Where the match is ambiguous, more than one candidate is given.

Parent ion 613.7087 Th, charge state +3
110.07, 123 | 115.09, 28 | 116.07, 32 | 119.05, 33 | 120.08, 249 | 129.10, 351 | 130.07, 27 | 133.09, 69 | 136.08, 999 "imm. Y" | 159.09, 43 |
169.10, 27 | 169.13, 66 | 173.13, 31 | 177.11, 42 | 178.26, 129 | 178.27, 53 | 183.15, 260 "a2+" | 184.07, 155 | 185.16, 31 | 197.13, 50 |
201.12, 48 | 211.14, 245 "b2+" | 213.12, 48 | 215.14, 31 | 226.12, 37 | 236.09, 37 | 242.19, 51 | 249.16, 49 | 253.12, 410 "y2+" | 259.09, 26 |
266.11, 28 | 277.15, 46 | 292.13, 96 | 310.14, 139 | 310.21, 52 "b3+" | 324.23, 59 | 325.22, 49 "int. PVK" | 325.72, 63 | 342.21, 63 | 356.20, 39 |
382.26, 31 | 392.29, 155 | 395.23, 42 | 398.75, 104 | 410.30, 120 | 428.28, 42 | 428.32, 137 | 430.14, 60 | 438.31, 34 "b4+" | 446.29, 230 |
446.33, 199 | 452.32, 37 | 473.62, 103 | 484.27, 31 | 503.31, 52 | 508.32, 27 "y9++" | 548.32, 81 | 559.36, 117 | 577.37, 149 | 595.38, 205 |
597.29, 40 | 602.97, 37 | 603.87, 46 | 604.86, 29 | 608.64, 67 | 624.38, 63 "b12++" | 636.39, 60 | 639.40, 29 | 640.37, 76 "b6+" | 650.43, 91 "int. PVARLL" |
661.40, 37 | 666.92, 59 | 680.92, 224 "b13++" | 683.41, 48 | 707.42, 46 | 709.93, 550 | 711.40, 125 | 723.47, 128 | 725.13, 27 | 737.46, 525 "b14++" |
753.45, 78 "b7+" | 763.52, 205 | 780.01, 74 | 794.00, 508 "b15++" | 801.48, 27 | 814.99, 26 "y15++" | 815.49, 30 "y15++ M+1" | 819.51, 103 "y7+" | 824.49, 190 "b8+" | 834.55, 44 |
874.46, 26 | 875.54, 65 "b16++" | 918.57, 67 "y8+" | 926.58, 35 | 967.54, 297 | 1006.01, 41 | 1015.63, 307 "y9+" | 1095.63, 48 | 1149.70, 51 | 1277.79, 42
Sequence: IPVKSDIAPVARLLIYA, confident, 99%
Mods: none
Elemental formula: C87H147N21O22
Calculated monoisotopic mass: 1838.1030 Da
Mass error: +0.7 ppm
Share of listed intensity explained: 40%
Cleavages seen: 13 of 16
Protein's organism: Homo sapiens
Neutral mass: 1838.104 Da

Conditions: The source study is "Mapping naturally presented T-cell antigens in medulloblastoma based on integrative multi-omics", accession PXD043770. Species: Homo sapiens. Sample conditions: material: brain tumor tissue; clinical group: medulloblastoma; extract: HLA class II immunoprecipitation (Tü39 and L243). Was there a digestion step? No, the peptides were measured without protease treatment. Measured on Orbitrap Fusion Lumos (HCD).